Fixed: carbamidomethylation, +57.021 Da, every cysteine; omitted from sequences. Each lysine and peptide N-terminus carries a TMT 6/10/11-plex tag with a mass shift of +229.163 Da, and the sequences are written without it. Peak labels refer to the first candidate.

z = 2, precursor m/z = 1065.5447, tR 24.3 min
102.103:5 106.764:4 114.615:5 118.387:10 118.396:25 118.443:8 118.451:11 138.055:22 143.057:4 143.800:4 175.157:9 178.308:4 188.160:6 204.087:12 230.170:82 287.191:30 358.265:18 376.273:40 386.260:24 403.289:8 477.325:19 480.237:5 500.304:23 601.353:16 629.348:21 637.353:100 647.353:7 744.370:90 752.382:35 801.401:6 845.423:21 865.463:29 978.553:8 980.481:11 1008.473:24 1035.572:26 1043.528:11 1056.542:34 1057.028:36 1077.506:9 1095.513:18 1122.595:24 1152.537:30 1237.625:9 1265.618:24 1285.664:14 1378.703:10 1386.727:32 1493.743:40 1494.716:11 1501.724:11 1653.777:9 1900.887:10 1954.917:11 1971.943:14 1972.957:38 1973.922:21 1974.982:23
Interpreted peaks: 376.273 -> y(1)+ +K; 477.325 -> y(2)+ +T; 637.353 -> y(3)+ +C; 752.382 -> y(4)+ +D; 865.463 -> y(5)+ +L; 978.553 -> y(6)+ +I; 1035.572 -> y(7)+ +G; 1122.595 -> y(8)+ +S; 1285.664 -> y(9)+ +Y; 1386.727 -> y(10)+ +T; 1501.724 -> y(11)+ +D; 287.191 -> b(1)+ +G; 386.260 -> b(2)+ +V; 500.304 -> b(3)+ +N; 629.348 -> b(4)+ +E; 744.370 -> b(5)+ +D; 845.423 -> b(6)+ +T; 1008.473 -> b(7)+ +Y; 1095.513 -> b(8)+ +S; 1152.537 -> b(9)+ +G; 1265.618 -> b(10)+ +I; 1378.703 -> b(11)+ +L; 1493.743 -> b(12)+ +D; 1653.777 -> b(13)+ +C; 1077.506 -> b(8)-H2O+; 358.265 -> a(2)+; 601.353 -> a(4)+; 980.481 -> a(7)+; 1237.625 -> a(10)+; 1056.542 -> precursor-H2O++; 1057.028 -> precursor-NH3++; 230.170 -> tag ion
Rank 1: GVNEDTYSGILDCTK
P(correct): 99%
Mods: only the fixed ones; Calculated monoisotopic mass: 2129.0716 Da; Mass error: +1.5 ppm; Intensity explained: 76%; Protein match: Mitochondrial glutamate carrier 1 (SLC25A22, A0A8V0ZTQ5); Position in protein: 258-272; Stretches of unproven order: none

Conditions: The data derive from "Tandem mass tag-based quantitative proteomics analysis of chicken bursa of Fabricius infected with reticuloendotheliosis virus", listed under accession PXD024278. The analysed material came from Gallus gallus. Conditions of this sample: strain: specific-pathogen-free chicken; material: bursa of Fabricius; fraction: 8. For digestion, trypsin was used. MS instrument: Q Exactive Plus | fragmentation: HCD.